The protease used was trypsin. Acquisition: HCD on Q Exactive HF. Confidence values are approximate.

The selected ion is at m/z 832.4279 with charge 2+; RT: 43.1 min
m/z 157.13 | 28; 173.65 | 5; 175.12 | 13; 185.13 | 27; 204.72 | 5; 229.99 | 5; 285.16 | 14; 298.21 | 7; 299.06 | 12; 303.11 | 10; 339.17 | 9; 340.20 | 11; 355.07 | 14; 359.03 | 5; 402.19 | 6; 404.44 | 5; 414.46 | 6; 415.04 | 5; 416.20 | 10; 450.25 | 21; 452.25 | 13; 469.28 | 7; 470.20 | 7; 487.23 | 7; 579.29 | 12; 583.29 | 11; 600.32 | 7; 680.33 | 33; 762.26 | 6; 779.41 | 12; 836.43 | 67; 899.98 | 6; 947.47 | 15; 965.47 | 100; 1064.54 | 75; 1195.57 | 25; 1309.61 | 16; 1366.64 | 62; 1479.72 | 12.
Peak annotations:
y1+	175.12
y4+	450.25
y5+	579.29
y6+	680.33
y7+	779.41
y8+	836.43
y9+	965.47
y10+	1064.54
y11+	1195.57
y12+	1309.61
y13+	1366.64
y14+	1479.72
b2+	185.13
b3+	298.21
b5+	469.28
b6+	600.32
y9-H2O+	947.47
b5-NH3+	452.25
b6-NH3+	583.29
a2+	157.13
internal IGN	285.16
internal GNM	303.11
internal IGNM	416.20
Best match: ALIGNMVEGVTEGFAR 0.99
Chemical formula: C72H118N20O23S
Theoretical neutral mass: 1662.8399 Da
Error: +0.8 ppm
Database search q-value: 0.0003
Order not shown by the fragments: A1-L2, G13-A15